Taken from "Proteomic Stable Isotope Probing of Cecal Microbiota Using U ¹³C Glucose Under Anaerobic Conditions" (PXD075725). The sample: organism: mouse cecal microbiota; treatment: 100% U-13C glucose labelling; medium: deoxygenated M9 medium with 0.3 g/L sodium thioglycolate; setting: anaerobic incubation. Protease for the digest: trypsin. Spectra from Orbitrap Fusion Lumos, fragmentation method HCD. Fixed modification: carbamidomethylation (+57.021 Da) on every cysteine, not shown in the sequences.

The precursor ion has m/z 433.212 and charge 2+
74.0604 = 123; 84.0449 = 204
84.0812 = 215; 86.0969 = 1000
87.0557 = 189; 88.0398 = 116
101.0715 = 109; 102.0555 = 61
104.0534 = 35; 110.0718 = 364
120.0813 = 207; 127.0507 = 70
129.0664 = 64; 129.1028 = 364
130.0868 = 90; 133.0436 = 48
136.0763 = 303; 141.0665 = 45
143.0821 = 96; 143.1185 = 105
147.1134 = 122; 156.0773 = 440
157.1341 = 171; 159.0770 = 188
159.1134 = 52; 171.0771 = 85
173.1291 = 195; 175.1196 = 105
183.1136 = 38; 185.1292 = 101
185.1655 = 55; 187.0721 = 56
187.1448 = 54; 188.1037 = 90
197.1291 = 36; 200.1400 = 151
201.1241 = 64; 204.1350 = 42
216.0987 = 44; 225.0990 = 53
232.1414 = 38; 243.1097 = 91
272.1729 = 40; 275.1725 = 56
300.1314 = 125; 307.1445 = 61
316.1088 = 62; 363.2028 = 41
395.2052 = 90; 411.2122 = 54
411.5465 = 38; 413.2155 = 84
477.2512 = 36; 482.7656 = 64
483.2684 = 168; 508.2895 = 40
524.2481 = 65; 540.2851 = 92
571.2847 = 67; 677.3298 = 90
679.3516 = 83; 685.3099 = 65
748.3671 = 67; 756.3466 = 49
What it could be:
- DAGNIYGR (prob. 95%)
Calculated monoisotopic mass: 864.4090 Da
Bonds covered: 5 of 7
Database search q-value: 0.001
Measured neutral mass: 864.409 Da
Residues whose order the peaks leave open: D1-A2, G3-N4
Annotated peaks: 175.1196 = y1; 232.1414 = y2; 395.2052 = y3; 508.2895 = y4; 679.3516 = y6; 187.0721 = b2; 88.0398 = a1; 159.0770 = a2; 216.0987 = a3; 243.1097 = int(AGN); 86.0969 = imm(L/I); 87.0557 = imm(N); 136.0763 = imm(Y)